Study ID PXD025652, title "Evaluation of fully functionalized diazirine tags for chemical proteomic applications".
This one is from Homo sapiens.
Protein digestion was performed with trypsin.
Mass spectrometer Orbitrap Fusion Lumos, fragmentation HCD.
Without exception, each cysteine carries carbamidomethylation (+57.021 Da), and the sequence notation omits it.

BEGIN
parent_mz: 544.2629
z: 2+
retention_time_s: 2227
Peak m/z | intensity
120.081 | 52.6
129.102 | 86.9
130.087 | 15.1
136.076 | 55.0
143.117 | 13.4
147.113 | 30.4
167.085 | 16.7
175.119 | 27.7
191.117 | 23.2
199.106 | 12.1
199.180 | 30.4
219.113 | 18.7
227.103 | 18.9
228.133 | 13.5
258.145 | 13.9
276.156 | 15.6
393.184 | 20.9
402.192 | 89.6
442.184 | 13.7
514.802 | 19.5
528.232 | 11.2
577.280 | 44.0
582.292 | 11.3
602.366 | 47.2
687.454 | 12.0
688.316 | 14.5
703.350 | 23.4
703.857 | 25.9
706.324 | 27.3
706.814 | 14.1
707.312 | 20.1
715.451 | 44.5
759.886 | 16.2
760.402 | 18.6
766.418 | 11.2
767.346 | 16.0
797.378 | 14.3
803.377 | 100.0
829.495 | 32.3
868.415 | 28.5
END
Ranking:
1) GLNPEATEEK - almost certain, 99%
Molecular formula: C45H74N12O19
Calculated monoisotopic mass: 1086.5193 Da
Cleavages seen: 6 of 9
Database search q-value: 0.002
Termini: one end was not made by the enzyme
Peak identities: y1 +K (147.113), y2 +E (276.156), y5 +ATE (577.280), y6 +E (706.324), y7 +P (803.377), y7(2+) (402.192), b6 (582.292), y1-H2O (129.102), y1-NH3 (130.087), y2-H2O (258.145), y6-H2O (688.316), y7-H2O(2+) (393.184), a2 (143.117), int. PEATE (528.232)